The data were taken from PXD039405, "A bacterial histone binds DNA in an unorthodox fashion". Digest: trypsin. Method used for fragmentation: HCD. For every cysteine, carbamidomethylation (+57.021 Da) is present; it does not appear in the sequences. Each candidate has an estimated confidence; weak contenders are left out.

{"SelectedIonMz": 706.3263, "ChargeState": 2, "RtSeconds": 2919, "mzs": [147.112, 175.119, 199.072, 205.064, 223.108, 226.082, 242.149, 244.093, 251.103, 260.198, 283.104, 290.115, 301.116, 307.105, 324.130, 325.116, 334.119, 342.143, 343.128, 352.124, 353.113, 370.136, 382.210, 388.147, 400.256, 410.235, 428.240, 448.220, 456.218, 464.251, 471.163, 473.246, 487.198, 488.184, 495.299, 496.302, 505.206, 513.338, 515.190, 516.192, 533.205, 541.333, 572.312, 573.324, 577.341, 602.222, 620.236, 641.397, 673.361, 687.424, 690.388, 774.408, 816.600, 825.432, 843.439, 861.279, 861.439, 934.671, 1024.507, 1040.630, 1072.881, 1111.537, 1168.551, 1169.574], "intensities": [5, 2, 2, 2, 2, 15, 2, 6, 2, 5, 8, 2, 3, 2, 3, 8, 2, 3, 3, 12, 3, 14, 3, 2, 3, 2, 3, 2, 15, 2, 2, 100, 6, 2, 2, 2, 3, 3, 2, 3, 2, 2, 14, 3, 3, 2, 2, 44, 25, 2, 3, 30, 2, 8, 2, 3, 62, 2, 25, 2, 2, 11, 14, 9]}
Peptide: ENGSYSTTVPNSR [0.99]
Mods: none
Theoretical neutral mass: 1410.6375 Da
Mass error: +0.4 ppm
Explained intensity: 67%
Cleavages seen: 9 of 12
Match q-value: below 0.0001
Taxon: Bdellovibrio bacteriovorus
Order taken from the database: E1-N2, P10-S12
Annotated peaks: 175.119 (y1) | 223.108 (int. SY-CO) | 226.082 (b2-H2O) | 244.093 (b2) | 251.103 (int. SY) | 283.104 (b3-H2O) | 301.116 (b3) | 370.136 (b4-H2O) | 388.147 (b4) | 456.218 (y4-NH3) | 473.246 (y4) | 533.205 (b5-H2O) | 572.312 (y5) | 620.236 (b6-H2O) | 673.361 (y6) | 774.408 (y7) | 843.439 (y8-H2O) | 861.439 (y8) | 1024.507 (y9) | 1111.537 (y10) | 1168.551 (y11)